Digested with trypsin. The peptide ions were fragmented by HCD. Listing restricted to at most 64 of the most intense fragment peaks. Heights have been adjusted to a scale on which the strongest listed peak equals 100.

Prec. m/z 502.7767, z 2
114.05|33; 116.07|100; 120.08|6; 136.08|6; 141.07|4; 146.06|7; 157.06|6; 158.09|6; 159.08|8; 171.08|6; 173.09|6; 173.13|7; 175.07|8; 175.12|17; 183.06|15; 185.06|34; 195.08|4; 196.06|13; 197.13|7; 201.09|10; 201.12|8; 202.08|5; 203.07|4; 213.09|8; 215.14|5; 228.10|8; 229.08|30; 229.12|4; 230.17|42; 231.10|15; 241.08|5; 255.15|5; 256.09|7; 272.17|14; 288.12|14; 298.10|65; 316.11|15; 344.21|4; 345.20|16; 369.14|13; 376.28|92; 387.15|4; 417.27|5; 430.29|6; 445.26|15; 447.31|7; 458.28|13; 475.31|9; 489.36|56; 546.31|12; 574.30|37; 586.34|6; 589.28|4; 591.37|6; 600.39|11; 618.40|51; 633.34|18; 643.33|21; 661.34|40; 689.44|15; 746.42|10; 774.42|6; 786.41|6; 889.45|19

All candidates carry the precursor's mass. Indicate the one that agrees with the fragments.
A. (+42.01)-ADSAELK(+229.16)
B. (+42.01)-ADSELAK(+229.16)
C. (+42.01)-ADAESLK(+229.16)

A, namely (+42.01)-ADSAELK(+229.16).

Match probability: 99%
Assigned peaks: {"376.28": "y1+", "298.10": "b3-H2O+", "489.36": "y2+", "618.40": "y3+", "230.17": "cleaved tag", "114.05": "b1+", "229.08": "b2+", "689.44": "y4+", "316.11": "b3+", "288.12": "a3+", "369.14": "b4-H2O+", "600.39": "y3-H2O+", "201.09": "a2+", "387.15": "b4+"}